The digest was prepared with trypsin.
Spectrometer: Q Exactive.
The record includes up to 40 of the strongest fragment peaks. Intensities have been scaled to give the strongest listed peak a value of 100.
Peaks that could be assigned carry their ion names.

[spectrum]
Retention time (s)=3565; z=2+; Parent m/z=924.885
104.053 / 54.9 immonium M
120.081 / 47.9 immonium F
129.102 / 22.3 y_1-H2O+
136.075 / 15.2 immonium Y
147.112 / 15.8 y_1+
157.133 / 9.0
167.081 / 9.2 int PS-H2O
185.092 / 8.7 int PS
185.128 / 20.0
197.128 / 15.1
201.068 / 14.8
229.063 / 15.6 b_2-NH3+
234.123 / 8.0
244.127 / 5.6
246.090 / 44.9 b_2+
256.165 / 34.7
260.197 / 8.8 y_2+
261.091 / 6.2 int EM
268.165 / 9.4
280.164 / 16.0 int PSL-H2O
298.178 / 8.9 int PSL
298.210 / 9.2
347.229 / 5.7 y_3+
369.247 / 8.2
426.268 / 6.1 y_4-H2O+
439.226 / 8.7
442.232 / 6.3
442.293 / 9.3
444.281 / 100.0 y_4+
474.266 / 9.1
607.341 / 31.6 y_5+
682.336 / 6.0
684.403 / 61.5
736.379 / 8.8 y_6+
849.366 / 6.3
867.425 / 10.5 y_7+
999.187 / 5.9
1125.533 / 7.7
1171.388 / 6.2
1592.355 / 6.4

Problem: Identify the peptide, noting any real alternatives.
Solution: MNFDDTEEMEYPSLK
Probability correct: 0.99
Runners-up: none

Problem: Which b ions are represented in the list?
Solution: b2.